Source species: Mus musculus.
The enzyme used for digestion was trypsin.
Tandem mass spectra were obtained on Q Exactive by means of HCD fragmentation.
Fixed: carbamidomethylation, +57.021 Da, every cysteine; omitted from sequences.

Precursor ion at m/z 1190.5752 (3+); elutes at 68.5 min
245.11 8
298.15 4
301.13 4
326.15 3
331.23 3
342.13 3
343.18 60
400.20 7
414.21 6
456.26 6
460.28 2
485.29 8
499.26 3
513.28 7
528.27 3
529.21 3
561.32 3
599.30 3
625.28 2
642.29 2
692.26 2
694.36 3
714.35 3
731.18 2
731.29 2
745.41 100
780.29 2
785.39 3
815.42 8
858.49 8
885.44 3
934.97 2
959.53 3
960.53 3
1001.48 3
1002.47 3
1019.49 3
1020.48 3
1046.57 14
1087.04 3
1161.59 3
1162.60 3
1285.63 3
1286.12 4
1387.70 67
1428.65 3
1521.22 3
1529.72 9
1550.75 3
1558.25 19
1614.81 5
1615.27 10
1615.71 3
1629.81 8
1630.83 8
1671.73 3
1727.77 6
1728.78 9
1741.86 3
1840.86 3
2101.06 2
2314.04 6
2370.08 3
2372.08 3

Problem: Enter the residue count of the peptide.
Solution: 31 residues long.

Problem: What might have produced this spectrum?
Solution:
1) GWVLGPNNYYSFASQQQK[GG]PEDSTIPSTELAK: confident, 99%

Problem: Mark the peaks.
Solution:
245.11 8 unassigned
298.15 4 unassigned
301.13 4 unassigned
326.15 3 PNN internal
331.23 3 y3
342.13 3 unassigned
343.18 60 b3
400.20 7 unassigned
414.21 6 unassigned
456.26 6 b4
460.28 2 y4
485.29 8 a5
499.26 3 QQK[GG] internal
513.28 7 b5
528.27 3 PSTEL internal
529.21 3 unassigned
561.32 3 y5
599.30 3 PSTELA internal
625.28 2 unassigned
642.29 2 unassigned
692.26 2 unassigned
694.36 3 y13 2+
714.35 3 unassigned
731.18 2 unassigned
731.29 2 unassigned
745.41 100 y7
780.29 2 unassigned
785.39 3 unassigned
815.42 8 y14 2+
858.49 8 y8
885.44 3 unassigned
934.97 2 y16-NH3 2+
959.53 3 y9
960.53 3 unassigned
1001.48 3 b9
1002.47 3 unassigned
1019.49 3 unassigned
1020.48 3 unassigned
1046.57 14 y10
1087.04 3 unassigned
1161.59 3 y11
1162.60 3 unassigned
1285.63 3 unassigned
1286.12 4 unassigned
1387.70 67 y13
1428.65 3 unassigned
1521.22 3 unassigned
1529.72 9 unassigned
1550.75 3 unassigned
1558.25 19 unassigned
1614.81 5 unassigned
1615.27 10 unassigned
1615.71 3 unassigned
1629.81 8 unassigned
1630.83 8 unassigned
1671.73 3 unassigned
1727.77 6 unassigned
1728.78 9 unassigned
1741.86 3 unassigned
1840.86 3 unassigned
2101.06 2 y18
2314.04 6 unassigned
2370.08 3 unassigned
2372.08 3 unassigned

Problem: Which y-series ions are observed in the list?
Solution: y3, y4, y5, y7, y8, y9, y10, y11, y13, y14 and y18.

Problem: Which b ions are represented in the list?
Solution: b3, b4, b5 and b9.

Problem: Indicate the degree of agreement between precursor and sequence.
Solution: Referenced to the computed m/z of 1190.5776, the error is -2.0 ppm.

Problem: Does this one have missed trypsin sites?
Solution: There are none.